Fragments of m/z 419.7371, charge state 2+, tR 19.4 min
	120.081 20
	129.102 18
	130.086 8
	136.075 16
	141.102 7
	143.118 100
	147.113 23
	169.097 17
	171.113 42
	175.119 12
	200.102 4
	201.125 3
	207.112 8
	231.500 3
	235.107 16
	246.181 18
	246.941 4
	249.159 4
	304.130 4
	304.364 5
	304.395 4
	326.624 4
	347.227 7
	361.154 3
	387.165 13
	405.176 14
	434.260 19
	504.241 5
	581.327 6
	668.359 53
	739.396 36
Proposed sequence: VASFSTVK
Match probability: 0.99
Chemical formula: C38H63N9O12 | Monoisotopic mass: 837.4596 Da | Precursor mass error: +0.0 ppm | Bonds covered: 7 of 7 | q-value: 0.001 | Protein: Uncharacterized protein (PCOR1329_LOCUS83446, A0ABN9Y8D1) | Position in protein: 70-77
Peak identities: y1 +K (147.113), y2 +V (246.181), y3 +T (347.227), y4 +S (434.260), y5 +F (581.327), y6 +S (668.359), y7 +A (739.396), b2 +VA (171.113), y1-18 (129.102), y1-17 (130.086), a2 (143.118), internal SF-28 (207.112), internal SF (235.107), Imm-F (120.081)

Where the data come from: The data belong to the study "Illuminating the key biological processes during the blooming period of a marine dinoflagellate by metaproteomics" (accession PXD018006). Taxonomy: Prorocentrum donghaiense. Experimental condition: material: cells (field phytoplankton); setting: coastal sea, dinoflagellate bloom area; extract: tryptic peptides, high-pH reversed-phase fraction. For digestion, trypsin was used. The measurements used Q Exactive HF as the mass spectrometer and HCD for fragmentation.